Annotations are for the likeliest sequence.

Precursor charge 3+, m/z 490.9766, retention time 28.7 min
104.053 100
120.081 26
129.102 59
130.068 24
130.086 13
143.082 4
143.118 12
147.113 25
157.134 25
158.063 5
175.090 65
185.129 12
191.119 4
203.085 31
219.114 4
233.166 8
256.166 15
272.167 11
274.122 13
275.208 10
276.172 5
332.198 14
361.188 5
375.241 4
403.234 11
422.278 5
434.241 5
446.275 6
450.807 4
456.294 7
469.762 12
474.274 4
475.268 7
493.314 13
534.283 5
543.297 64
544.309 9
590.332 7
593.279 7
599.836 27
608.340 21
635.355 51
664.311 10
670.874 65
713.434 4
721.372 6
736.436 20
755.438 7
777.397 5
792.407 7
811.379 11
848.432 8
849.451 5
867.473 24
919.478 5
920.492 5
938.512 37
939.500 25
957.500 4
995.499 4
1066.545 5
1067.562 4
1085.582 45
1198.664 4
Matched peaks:
120.08: immonium F
143.12: a2+
272.17: y5++
456.29: b9-NH3++
446.28: b4+
713.43: y7+
Rank 1: GIFKALKGLPGTIR - 60%
Probable co-eluting peptide: MAAIFAMKDAFKK, 3+, precursor 491.27. Ions: y1+ 147.11, b2+ 203.09, b3+ 274.12, y2+ 275.21, y3+ 422.28, y4+ 493.31, y5+ 608.34, y6+ 736.44, y7+ 867.47, y8+ 938.51, y9+ 1085.58, y10+ 1198.66

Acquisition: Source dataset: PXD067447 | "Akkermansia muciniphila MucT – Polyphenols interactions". Organism: Akkermansia muciniphila ATCC BAA-835. Digestion was done with trypsin. Precursors were fragmented using HCD; instrument: Orbitrap Exploris 480.